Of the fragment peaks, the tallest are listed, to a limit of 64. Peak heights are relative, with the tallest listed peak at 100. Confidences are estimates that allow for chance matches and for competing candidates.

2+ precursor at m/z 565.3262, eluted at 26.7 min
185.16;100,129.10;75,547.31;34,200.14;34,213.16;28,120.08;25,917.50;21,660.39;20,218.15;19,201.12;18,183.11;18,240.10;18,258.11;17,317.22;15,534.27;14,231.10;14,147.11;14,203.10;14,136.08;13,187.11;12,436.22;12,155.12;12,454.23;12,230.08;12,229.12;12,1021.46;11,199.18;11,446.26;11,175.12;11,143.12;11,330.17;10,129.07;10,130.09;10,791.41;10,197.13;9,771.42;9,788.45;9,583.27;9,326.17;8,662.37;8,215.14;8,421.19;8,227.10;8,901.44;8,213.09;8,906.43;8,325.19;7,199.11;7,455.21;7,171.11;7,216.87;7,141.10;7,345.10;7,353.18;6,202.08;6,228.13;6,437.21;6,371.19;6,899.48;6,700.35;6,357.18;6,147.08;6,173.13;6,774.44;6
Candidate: LVEQITEVAK
Estimated probability: 0.99
Runners-up: -
PTMs: none; Chemical formula: C50H88N12O17; Error: -1.1 ppm; Intensity explained: 51%; Bonds covered: 8 of 9; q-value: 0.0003; Precursor neutral mass: 1128.638 Da; Residues whose order the peaks leave open: L1-V2
Fragment annotation: 185.16 a2, 129.10 y1-H2O, 547.31 y5, 200.14 y2-H2O, 213.16 b2, 917.50 y8, 660.39 y6, 218.15 y2, 201.12 y2-NH3, 317.22 y3, 147.11 y1, 446.26 y4, 330.17 int(TEV), 130.09 y1-NH3, 771.42 y7-NH3, 788.45 y7, 353.18 int(EQI-H2O), 371.19 int(EQI), 899.48 y8-H2O, 357.18 int(VEQ)

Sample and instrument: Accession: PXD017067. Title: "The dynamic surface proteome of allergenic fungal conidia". Sample conditions: organism: Alternaria alternata; material: resting conidia. Protease used: trypsin. Instrument of acquisition: Q Exactive.